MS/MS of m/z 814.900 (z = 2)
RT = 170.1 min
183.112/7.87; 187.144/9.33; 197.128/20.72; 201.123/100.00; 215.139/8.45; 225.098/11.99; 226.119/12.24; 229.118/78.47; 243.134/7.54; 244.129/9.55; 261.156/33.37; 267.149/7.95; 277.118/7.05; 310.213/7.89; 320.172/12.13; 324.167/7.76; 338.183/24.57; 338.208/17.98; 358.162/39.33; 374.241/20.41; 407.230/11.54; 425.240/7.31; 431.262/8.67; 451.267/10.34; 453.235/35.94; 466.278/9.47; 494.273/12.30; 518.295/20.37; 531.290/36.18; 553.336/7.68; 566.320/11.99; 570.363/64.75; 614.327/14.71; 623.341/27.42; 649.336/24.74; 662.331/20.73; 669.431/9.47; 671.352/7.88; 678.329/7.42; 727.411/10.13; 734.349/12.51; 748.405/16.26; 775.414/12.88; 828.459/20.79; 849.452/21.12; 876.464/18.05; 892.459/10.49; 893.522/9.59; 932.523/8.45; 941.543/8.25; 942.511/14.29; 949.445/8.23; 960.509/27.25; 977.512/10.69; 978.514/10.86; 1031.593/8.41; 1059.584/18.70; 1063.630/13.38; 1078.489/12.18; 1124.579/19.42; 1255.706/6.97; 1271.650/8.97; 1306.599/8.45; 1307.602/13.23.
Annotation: 431.262: y4, 518.295: y5, 649.336: y6, 748.405: y7, 849.452: y8, 977.512: y9, 1124.579: y10, 1271.650: y11, 229.118: b2, 358.162: b3, 201.123: a2, 978.514: y9+i
Peptide: DLEFFQTVMSNGLK
Assignment confidence: 99%
Modified residues: none; Backbone bonds with an ion: 9 of 13; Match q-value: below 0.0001; Organism: Chlorobaculum tepidum; Residues the ladder does not order: D1-L2, N11-K14

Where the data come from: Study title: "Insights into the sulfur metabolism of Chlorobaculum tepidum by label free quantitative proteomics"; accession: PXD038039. Species sampled: Chlorobaculum tepidum TLS. Experimental condition: material: whole cell lysate; time: 40 hours post incubation. Digestion of the proteins employed trypsin. How were the ions fragmented? By HCD.